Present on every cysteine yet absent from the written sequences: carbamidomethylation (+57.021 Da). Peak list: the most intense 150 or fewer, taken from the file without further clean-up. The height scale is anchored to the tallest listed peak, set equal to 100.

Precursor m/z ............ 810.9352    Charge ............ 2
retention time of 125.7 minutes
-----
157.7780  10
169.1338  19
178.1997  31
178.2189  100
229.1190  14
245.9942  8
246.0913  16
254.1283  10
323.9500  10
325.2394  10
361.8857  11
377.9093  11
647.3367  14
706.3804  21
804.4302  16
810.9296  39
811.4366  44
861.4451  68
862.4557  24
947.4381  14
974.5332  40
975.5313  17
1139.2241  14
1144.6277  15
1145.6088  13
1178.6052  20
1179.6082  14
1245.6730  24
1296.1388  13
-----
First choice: DIFTGLIGPMKICR
Certainty: 90%
Chemical formula: C72H121N19O19S2; Monoisotopic mass: 1619.8528 Da; Explained intensity: 48%; Bond coverage: 6 of 13; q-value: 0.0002; Order not shown by the fragments: D1-I2, G5-L6, P9-R14
Ions assigned: {"804.4302": "y6", "861.4451": "y7", "974.5332": "y8", "1144.6277": "y10", "1245.6730": "y11", "229.1190": "b2", "647.3367": "b6", "810.9296": "precursor^2", "811.4366": "precursor^2+i", "862.4557": "y7+i", "975.5313": "y8+i"}

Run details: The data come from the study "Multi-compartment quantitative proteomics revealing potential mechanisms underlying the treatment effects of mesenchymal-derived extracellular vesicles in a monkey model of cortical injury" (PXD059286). Sampled organism(s): Macaca mulatta. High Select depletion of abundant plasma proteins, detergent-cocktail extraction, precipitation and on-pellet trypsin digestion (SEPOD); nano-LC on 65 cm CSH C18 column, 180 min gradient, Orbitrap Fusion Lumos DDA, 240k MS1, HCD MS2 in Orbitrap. The sample: material: depleted plasma; health: cortical injury of primary motor cortex; time: 14 days after injury (before second infusion). The digesting enzyme was trypsin. The instrument in this experiment was Orbitrap Fusion Lumos; ions were fragmented by HCD.